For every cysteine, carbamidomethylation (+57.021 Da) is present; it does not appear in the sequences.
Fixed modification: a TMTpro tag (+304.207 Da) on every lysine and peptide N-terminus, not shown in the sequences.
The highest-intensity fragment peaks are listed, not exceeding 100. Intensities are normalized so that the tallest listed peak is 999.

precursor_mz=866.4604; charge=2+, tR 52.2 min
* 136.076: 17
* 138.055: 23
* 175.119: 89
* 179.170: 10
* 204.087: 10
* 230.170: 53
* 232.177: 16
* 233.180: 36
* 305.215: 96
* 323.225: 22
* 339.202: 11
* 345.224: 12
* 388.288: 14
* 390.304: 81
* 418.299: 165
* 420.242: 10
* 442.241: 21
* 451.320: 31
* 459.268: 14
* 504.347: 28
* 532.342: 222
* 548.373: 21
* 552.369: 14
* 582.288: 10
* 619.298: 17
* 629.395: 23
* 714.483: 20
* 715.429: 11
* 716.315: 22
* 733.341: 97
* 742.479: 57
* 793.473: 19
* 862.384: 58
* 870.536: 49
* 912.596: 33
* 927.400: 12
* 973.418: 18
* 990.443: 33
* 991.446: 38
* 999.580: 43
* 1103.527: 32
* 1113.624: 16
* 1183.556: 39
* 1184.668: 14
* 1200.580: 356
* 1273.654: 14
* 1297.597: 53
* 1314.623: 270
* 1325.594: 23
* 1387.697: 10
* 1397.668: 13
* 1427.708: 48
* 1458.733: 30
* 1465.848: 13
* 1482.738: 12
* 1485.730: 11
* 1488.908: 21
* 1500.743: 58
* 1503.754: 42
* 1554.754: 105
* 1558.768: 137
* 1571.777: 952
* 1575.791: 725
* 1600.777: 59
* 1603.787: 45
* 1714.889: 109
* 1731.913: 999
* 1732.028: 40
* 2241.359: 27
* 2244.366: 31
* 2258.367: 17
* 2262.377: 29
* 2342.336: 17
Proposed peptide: LNPLQENCNAVR, 99%
Modified residues: only the fixed ones
Molecular formula: C66[13C]7H123N21[15N]2O23S
Precursor mass error: +0.2 ppm
Share of listed intensity explained: 51%
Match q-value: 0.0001
Neutral mass: 1730.906 Da
Annotated peaks:
y1	175.119
whole tag	305.215
int. PLQ	339.202
y3	345.224
a1	390.304
b1	418.299
y4-17	442.241
y4	459.268
a2	504.347
b2	532.342
int. PLQEN	582.288
y5	619.298
b3	629.395
a4	714.483
y6-17	716.315
y6	733.341
b4	742.479
y7	862.384
b5	870.536
y8-17	973.418
y8	990.443
y8 13C	991.446
b6	999.580
y9	1103.527
b7	1113.624
y10-17	1183.556
y10	1200.580
b8	1273.654
y11-17	1297.597
y11	1314.623
b9	1387.697
b10	1458.733
parent	1731.913

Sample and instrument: The origin of the sample is Rattus norvegicus. Digestion: trypsin. Acquisition instrument: Q Exactive HF.